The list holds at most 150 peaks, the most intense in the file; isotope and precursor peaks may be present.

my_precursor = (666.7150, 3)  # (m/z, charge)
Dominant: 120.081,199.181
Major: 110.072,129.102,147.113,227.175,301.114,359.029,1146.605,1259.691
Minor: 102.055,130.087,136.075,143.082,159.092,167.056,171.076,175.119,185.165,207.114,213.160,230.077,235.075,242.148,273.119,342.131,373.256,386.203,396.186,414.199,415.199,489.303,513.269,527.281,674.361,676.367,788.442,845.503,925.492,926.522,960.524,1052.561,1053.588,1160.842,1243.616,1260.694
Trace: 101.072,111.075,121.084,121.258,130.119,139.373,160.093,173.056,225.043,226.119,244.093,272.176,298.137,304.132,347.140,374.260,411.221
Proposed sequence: LLGDGALVIWDKLDGTAIK
Assignment confidence: very likely, 90%
Calculated monoisotopic mass: 1997.1197 Da
Precursor error: +1.7 ppm
Explained intensity: 47%
Backbone bonds with an ion: 8 of 18
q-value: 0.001
Source protein: Guanylate cyclase domain-containing protein (TPE_0347, S5ZXZ1)
Precursor neutral mass: 1997.123 Da
Residues whose order the peaks leave open: G3-A6, L7-V8, K12-D14, G15-I18
What each peak is: 199.181 [a2], 1146.605 [y10], 147.113 [y1], 227.175 [b2], 301.114 [int. GDGA], 129.102 [y1-H2O], 1259.691 [y11], 960.524 [y9], 230.077 [int. GDG], 159.092 [imm. W], 845.503 [y8], 130.087 [y1-NH3], 242.148 [int. GAL], 527.281 [b6], 1260.694 [y11 isotope], 926.522 [b18++], 489.303 [y5], 415.199 [int. IWD], 244.093 [int. DGA]

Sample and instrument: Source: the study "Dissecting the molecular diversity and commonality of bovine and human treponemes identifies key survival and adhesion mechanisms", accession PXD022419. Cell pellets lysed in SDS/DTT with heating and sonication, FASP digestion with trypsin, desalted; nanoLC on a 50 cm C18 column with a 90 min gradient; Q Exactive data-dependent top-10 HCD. Sample conditions: organism: Treponema pedis; material: cell pellet. Protein cleavage by trypsin. Instrument: Q Exactive.